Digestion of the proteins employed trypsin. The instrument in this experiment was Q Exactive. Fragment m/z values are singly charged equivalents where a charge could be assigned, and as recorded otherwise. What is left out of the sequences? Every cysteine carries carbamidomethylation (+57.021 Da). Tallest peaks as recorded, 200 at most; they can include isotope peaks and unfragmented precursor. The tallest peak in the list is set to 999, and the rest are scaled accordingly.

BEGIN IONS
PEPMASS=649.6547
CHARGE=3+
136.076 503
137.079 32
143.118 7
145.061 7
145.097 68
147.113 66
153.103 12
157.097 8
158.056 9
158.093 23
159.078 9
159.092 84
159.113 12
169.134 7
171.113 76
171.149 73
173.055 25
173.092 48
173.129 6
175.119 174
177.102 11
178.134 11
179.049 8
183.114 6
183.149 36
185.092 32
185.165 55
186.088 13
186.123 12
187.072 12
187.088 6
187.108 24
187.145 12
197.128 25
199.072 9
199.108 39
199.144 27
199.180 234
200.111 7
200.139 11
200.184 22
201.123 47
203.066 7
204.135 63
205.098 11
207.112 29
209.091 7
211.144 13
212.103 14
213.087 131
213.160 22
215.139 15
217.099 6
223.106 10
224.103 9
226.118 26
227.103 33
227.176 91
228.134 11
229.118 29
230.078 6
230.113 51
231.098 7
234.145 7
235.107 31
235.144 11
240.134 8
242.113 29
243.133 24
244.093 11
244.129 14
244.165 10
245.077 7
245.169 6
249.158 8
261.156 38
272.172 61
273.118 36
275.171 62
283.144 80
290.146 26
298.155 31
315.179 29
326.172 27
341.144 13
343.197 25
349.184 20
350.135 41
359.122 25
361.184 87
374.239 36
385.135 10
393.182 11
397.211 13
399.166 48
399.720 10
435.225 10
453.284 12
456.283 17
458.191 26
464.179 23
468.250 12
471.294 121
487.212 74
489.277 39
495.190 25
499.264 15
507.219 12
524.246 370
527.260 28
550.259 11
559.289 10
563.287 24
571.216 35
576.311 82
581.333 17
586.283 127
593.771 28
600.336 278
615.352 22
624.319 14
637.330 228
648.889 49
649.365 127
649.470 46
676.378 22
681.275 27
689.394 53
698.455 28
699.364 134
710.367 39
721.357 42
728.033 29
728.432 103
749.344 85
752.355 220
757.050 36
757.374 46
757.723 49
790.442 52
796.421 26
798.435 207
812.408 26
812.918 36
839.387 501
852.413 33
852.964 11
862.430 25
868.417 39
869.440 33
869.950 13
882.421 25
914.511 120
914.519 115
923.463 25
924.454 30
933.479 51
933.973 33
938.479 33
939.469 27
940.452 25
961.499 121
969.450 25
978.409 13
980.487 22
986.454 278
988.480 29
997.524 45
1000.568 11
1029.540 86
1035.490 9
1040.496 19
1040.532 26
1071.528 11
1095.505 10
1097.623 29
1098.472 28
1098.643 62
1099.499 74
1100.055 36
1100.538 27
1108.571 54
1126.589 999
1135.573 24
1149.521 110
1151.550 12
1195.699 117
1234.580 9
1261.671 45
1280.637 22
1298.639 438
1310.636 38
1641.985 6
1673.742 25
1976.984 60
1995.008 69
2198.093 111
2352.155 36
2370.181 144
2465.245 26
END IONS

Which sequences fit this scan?
- VLKDGGEVYFSDIYADR - almost certain

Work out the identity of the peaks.
y(1)	175.119
y(2)	290.146
y(3)	361.184
y(4)	524.246
y(5)	637.330
y(6)	752.355
y(7)	839.387
y(8)	986.454
y(9)	1149.521
y(16)²⁺	924.454
b(2)	213.160
b(4)	456.283
b(7)	699.364
b(8)	798.435
b(8)²⁺	399.720
b(9)	961.499
b(10)	1108.571
b(12)	1310.636
y(1)-NH3	158.093
y(2)-NH3	273.118
y(4)-NH3	507.219
a(2)	185.165
internal-DGG	230.078
internal-GGE	244.093
internal-FSD	350.135
internal-DGGE	359.122
immonium Y	136.076
immonium Y isotope	137.079